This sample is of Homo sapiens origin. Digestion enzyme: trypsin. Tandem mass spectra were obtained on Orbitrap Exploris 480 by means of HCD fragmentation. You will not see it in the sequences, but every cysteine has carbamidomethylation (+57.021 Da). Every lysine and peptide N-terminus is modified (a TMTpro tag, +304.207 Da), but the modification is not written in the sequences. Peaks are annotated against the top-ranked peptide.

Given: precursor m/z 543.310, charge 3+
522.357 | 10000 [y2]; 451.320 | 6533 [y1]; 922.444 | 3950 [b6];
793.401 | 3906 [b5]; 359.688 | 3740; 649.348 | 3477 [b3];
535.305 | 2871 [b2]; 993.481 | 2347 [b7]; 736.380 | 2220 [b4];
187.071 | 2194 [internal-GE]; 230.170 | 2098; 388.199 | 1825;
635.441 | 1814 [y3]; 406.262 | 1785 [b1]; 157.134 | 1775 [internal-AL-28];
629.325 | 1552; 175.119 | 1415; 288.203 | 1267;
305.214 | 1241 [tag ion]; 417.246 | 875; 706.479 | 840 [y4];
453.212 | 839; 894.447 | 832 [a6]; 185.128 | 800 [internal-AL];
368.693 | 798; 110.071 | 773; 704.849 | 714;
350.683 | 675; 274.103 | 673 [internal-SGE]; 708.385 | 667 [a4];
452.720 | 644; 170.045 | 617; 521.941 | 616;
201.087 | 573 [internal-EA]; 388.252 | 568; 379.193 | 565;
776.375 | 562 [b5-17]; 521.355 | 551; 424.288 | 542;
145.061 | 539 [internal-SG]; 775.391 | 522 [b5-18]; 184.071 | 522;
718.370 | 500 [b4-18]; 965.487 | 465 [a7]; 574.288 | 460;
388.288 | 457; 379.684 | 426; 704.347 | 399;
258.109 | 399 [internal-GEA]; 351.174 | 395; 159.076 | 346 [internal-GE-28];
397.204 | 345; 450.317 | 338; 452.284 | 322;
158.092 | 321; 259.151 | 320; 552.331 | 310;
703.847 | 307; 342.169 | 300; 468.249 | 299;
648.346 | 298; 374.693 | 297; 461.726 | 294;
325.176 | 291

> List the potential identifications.
TENSGEALAK [99%]

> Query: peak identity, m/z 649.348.
The ion observed at m/z 649.348 is b3. It represents the first 3 residues (TEN), charge 1+.

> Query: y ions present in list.
y1, y2, y3 and y4.

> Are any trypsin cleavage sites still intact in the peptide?
No.

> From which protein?
Thymocyte nuclear protein 1 (THYN1, Q9P016), residues 25 to 34.